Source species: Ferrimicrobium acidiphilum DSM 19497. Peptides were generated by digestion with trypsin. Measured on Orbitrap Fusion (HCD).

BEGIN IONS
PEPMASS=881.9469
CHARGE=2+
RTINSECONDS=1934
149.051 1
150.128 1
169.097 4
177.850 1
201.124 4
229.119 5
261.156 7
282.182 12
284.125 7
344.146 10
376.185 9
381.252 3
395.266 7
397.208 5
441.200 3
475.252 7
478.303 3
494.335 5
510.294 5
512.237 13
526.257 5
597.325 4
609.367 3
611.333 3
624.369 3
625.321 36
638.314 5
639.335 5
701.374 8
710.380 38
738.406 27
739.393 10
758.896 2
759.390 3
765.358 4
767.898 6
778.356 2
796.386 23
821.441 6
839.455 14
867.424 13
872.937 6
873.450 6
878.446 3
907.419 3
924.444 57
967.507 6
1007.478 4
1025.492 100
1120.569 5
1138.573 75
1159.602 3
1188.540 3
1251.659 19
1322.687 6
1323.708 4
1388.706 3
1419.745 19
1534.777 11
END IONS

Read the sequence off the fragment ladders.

The neutral mass of the precursor (m/z 881.9469, 2+) is 1761.879 Da.

y series, C-terminal residue first, counted from water plus a proton (19.018):
y2 261.156: +242.138 = a mass that would fit E + L/I, or K + N
y3 376.185: +115.029 = D
y4 475.252: +99.067 = V
y5 638.314: +163.062 = Y
y7 796.386: +158.072 = a mass that would fit A + S, or G + T
y8 867.424: +71.038 = A
y9 924.444: +57.020 = G
y10 1025.492: +101.048 = T
y11 1138.573: +113.081 = L/I
y12 1251.659: +113.086 = L/I
y13 1322.687: +71.028 = A
y14 1419.745: +97.058 = P
y15 1534.777: +115.032 = D
The whole peptide (MH+) lies 228.11 above the last y ion, matching a mass that would fit D + L/I, or E + V, or M + P

The b ladder begins at 1.007 (a proton) and is read from the N-terminus:
b2 229.119: +228.112 = a mass that would fit D + L/I, or E + V, or M + P
b3 344.146: +115.027 = D
b4 441.200: +97.054 = P
b5 512.237: +71.037 = A
b6 625.321: +113.084 = L/I
b7 738.406: +113.085 = L/I
b8 839.455: +101.049 = T
b? 967.507: +128.052 = a mass that would fit Q, or A + G

Partial sequence: {228.112}DPALLTGA{158.072}YVD{242.138}. L = Leu or Ile.

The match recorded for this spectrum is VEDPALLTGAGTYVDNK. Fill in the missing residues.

VE accounts for the 228.112 gap (calc. 228.111).
GT accounts for the 158.072 gap (calc. 158.069).
NK accounts for the 242.138 gap (calc. 242.138).
Its calculated mass is 1761.878 Da, and the precursor gives 1761.879.

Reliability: 99%
Identified fragments: internal PA 169.097; a2 201.124; b2 229.119; y2 261.156; internal PAL 282.182; internal DPA 284.125; b3 344.146; y3 376.185; internal PALL 395.266; internal DPAL 397.208; b4 441.200; y4 475.252; b5 512.237; a6 597.325; b6 625.321; y5 638.314; y14-18(2+) 701.374; y14(2+) 710.380; b7 738.406; y15(2+) 767.898; y7 796.386; b8-18 821.441; b8 839.455; y8 867.424; precursor-18(2+) 872.937; y9-17 907.419; y9 924.444; b10 967.507; y10-18 1007.478; y10 1025.492; y11-18 1120.569; y11 1138.573; y12 1251.659; y13 1322.687; y14 1419.745; y15 1534.777